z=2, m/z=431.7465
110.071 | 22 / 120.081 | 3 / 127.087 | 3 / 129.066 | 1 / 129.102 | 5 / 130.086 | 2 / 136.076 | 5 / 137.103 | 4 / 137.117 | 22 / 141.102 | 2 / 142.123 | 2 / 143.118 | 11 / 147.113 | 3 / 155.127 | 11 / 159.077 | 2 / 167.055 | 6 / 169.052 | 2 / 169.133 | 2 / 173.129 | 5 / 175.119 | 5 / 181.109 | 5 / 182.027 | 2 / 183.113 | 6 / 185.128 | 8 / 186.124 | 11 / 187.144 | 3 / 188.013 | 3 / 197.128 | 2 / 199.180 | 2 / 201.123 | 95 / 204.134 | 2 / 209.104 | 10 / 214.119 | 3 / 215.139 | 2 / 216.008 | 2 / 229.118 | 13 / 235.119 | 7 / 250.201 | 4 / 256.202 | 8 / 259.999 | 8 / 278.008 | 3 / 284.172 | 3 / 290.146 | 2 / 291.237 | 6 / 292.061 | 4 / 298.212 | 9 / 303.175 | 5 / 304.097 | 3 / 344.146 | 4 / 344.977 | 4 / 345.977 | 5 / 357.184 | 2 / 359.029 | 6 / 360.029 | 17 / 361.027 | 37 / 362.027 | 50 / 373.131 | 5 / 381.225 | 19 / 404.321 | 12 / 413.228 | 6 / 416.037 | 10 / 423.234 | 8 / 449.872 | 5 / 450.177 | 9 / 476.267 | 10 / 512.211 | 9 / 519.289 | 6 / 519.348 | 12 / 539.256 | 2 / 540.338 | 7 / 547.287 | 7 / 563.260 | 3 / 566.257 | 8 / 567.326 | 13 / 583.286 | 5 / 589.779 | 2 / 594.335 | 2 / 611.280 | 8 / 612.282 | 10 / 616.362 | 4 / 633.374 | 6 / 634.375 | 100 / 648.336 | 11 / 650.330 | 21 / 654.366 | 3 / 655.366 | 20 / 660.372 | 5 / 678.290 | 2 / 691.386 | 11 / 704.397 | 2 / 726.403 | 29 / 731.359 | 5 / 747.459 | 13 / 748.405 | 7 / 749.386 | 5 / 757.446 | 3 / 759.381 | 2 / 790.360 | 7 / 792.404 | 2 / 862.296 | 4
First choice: DLDDLK[Label:13C(6)15N(2)]K[Label:13C(6)15N(2)] (confidence 99%)
Modified residues: a heavy SILAC label on K6 and a heavy SILAC label on K7; Chemical formula: C24[13C]12H63N5[15N]4O14; Precursor error: +0.7 ppm; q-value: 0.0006; Taxon: Homo sapiens; Neutral mass: 861.478 Da; Order not fixed by the main ion series: none
Annotation: 137.117: y1-H2O, 155.127: y1, 201.123: a2, 229.118: b2, 291.237: y2, 344.146: b3, 404.321: y3, 423.234: parent-NH3^2, 519.348: y4, 616.362: y5-H2O, 634.375: y5, 747.459: y6

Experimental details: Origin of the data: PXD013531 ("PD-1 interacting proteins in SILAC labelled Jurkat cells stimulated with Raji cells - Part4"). Origin (species): Homo sapiens. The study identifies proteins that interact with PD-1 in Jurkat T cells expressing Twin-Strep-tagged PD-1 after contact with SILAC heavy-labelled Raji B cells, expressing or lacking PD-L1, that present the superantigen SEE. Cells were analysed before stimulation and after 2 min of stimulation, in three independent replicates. Digestion of the proteins employed trypsin. The spectra were recorded on Orbitrap Fusion Lumos. Fragments with a clear isotope pattern were recalculated as singly charged ions.